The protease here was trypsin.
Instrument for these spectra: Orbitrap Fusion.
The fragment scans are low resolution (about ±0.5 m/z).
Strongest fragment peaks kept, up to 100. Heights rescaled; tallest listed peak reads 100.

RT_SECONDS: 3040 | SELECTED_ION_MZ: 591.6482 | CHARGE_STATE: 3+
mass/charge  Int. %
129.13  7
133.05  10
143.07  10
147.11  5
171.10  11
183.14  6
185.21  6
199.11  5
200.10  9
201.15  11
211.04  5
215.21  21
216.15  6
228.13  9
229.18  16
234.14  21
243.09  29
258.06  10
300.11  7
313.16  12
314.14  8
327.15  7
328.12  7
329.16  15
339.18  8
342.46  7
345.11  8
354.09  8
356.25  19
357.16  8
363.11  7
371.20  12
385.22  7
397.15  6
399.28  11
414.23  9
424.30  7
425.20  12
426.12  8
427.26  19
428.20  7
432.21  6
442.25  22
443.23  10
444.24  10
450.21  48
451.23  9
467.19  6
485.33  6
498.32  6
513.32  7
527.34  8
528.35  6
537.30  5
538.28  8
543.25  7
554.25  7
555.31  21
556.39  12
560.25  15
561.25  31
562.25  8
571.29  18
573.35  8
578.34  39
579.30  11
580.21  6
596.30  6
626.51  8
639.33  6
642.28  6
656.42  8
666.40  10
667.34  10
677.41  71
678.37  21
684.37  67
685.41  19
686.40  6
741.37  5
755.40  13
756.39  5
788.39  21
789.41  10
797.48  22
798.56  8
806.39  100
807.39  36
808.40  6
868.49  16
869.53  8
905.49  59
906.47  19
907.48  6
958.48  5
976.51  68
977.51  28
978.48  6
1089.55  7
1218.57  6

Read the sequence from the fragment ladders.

The precursor at m/z 591.6482 with charge 3+ has a neutral mass of 1771.923 Da.

Beginning at water plus a proton (19.018), read the y ions from the C-terminus:
y1 147.11: +128.09 = K/Q
y2 234.14: +87.03 = S
y3 363.11: +128.97 = E
y4 450.21: +87.10 = S
y5 578.34: +128.13 = K/Q
y6 677.41: +99.07 = V
y7 806.39: +128.98 = E
y8 905.49: +99.10 = V
y9 976.51: +71.02 = A
y10 1089.55: +113.04 = L/I
y11 1218.57: +129.02 = E
The whole peptide (MH+) lies 554.36 above the last y ion, matching a stretch of undetermined residues

For the b series, read from the N-terminus and start from a proton (1.007):
b2 243.09: +242.08 = possibly E + L/I, or K/Q + N (order not shown)
b3 356.25: +113.16 = L/I
b4 427.26: +71.01 = A
b5 555.31: +128.05 = K/Q
b6 684.37: +129.06 = E
b7 797.48: +113.11 = L/I
b8 868.49: +71.01 = A

Partial sequence: <gap 242.08>LA(K/Q)ELAVEV(K/Q)SES(K/Q). L is written for L/I.

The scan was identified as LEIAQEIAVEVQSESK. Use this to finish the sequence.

LE weighs 242.127, for the gap of 242.08.
Calculated mass 1771.920 Da; observed 1771.923 Da.

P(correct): 99%
Assignments: 147.11 is y(1)+ | 234.14 is y(2)+ | 363.11 is y(3)+ | 450.21 is y(4)+ | 578.34 is y(5)+ | 677.41 is y(6)+ | 806.39 is y(7)+ | 905.49 is y(8)+ | 976.51 is y(9)+ | 1089.55 is y(10)+ | 1218.57 is y(11)+ | 243.09 is b(2)+ | 356.25 is b(3)+ | 427.26 is b(4)+ | 555.31 is b(5)+ | 684.37 is b(6)+ | 797.48 is b(7)+ | 868.49 is b(8)+ | 129.13 is y(1)-H2O+ | 432.21 is y(4)-H2O+ | 560.25 is y(5)-H2O+ | 561.25 is y(5)-NH3+ | 788.39 is y(7)-H2O+ | 958.48 is y(9)-H2O+ | 537.30 is b(5)-H2O+ | 538.28 is b(5)-NH3+ | 666.40 is b(6)-H2O+ | 667.34 is b(6)-NH3+ | 215.21 is a(2)+ | 527.34 is a(5)+ | 656.42 is a(6)+ | 339.18 is y(6)++ or b(3)-NH3+ | 399.28 is a(4)+ or b(7)++ | 428.20 is b(4)+ isotope | 451.23 is y(4)+ isotope | 562.25 is y(5)-NH3+ isotope | 579.30 is y(5)+ isotope | 678.37 is y(6)+ isotope | 685.41 is b(6)+ isotope | 798.56 is b(7)+ isotope | 807.39 is y(7)+ isotope | 869.53 is b(8)+ isotope | 906.47 is y(8)+ isotope | 977.51 is y(9)+ isotope